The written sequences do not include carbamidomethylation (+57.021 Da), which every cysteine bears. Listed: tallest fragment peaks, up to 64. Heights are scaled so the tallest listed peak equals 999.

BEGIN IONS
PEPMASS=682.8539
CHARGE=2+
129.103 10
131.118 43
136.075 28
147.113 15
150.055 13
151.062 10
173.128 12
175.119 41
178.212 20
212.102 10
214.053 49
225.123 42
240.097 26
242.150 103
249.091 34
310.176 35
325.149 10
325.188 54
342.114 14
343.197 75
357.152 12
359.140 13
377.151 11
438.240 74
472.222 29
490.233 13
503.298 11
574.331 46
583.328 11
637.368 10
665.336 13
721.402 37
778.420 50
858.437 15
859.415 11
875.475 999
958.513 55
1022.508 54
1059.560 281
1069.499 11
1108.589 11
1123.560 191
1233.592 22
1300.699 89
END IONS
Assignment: IQTM[Oxidation]PGFANTLR
Match confidence: near certain
Calculated monoisotopic mass: 1363.6918 Da
Precursor mass error: +1.0 ppm
Matched intensity: 82%
Bonds covered: 8 of 11
Organism: Trichoplusia ni
Order taken from the database: I1-Q2, N9-L11
Annotated peaks:
175.119  y1
503.298  y4
574.331  y5
721.402  y6
778.420  y7
875.475  y8
438.240  y8++
1022.508  y9
1123.560  y10
242.150  b2
343.197  b3
490.233  b4
958.513  y9-CH4SO
1059.560  y10-CH4SO
225.123  b2-NH3
325.188  b3-H2O
472.222  b4-H2O
249.091  internal TM[Oxidation]
359.140  internal QTM[Oxidation]-H2O
377.151  internal QTM[Oxidation]

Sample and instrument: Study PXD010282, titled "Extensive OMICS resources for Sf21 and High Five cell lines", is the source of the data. The study covers Spodoptera frugiperda and Trichoplusia ni. Experimental condition: strain: High Five; material: cells; extract: tryptic peptides, high pH reversed-phase prefractionated; method: MaxQuant Andromeda peak list, HCD FTMS. Digestion protease: trypsin. Fragments with a clear isotope pattern were recalculated as singly charged ions.